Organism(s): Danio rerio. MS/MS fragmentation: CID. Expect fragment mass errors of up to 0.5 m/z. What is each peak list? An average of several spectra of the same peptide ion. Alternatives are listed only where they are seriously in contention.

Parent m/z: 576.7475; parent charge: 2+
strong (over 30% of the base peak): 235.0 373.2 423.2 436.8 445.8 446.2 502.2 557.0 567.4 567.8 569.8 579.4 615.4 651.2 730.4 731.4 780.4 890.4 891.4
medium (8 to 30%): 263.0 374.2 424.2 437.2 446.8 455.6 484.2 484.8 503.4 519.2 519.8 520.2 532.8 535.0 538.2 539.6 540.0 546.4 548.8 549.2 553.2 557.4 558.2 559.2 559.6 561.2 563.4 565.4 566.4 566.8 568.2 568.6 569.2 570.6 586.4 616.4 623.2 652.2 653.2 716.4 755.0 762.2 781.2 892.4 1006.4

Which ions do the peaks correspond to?
373.2 y3+ +PEK; 502.2 y4+ +E; 615.4 y5+ +I; 730.4 y6+ +D; 890.4 y7+ +C(cam); 445.8 y7++; 519.2 y8++ +F; 263.0 b2+ +DF; 423.2 b3+ +C(cam); 538.2 b4+ +D; 651.2 b5+ +I; 780.4 b6+ +E; 1006.4 b8+ +PE; 484.2 y4-H2O+; 762.2 b6-H2O+; 235.0 a2+; 567.8 p-H2O++; 374.2 y3+ isotope; 503.4 y4+ isotope; 652.2 b5+ isotope; 731.4 y6+ isotope; 891.4 y7+ isotope

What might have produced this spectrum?
DFC(cam)DIEPEK - 99%

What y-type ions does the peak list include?
y3, y4, y5, y6, y7 and y8.

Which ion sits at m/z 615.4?
m/z 615.4 is due to y5+, that is, the last 5 residues (IEPEK), charge 1+.